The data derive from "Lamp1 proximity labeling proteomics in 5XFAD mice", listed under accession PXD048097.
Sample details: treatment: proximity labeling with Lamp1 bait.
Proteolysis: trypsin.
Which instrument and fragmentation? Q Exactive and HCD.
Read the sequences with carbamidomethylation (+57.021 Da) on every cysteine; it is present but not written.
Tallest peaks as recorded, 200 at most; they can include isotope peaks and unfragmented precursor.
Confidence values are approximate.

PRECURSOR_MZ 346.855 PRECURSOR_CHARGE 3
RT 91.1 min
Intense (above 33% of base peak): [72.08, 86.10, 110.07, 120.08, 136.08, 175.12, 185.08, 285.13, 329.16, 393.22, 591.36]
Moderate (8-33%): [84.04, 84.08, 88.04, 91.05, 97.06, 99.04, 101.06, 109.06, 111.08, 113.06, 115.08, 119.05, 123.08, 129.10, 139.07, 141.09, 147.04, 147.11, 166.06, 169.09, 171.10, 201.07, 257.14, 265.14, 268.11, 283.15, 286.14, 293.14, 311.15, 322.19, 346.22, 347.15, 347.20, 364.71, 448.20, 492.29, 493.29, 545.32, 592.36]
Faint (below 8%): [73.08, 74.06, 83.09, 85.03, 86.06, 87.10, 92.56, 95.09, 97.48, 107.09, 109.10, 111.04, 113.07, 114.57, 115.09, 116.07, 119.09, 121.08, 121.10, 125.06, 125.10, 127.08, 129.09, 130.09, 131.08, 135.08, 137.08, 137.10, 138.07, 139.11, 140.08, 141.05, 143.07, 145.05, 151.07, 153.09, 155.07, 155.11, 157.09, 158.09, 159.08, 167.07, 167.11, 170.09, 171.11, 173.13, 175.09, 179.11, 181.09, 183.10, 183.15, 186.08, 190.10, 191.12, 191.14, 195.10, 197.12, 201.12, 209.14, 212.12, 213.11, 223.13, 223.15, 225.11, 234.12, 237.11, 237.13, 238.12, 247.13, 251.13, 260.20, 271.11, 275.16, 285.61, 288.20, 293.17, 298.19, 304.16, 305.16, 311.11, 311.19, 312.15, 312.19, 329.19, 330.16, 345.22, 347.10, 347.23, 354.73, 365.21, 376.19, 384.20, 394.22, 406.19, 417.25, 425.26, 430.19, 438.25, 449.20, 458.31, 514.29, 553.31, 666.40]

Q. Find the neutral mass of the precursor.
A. (m/z − 1.00728) × 3 = 1037.543 Da.

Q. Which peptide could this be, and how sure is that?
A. YFHVVAFR
Estimated confidence: high
Not ruled out: none in contention

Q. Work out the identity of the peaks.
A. 72.08 imm V | 73.08 imm V isotope | 110.07 imm H | 120.08 imm F | 121.08 imm F isotope | 136.08 imm Y | 137.08 imm Y isotope | 158.09 y1-NH3 | 175.12 y1 | 197.12 y3(2+) | 305.16 y2-NH3 | 322.19 y2 | 364.71 y6(2+) | 365.21 y6(2+) isotope | 376.19 y3-NH3 | 384.20 internal FHV | 393.22 y3 | 394.22 y3 isotope | 417.25 internal VVAF | 430.19 b3-H2O | 438.25 y7(2+) | 448.20 b3 | 449.20 b3 isotope | 492.29 y4 | 493.29 y4 isotope | 591.36 y5 | 592.36 y5 isotope

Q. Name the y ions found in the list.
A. y1, y2, y3, y4, y5, y6 and y7.

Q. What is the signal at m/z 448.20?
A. m/z 448.20 is labelled b3, which refers to the first 3 residues (YFH), charge 1+.

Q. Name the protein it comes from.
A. PiggyBac transposable element-derived protein 5 (Pgbd5, D3YZI9), residues 213 to 220.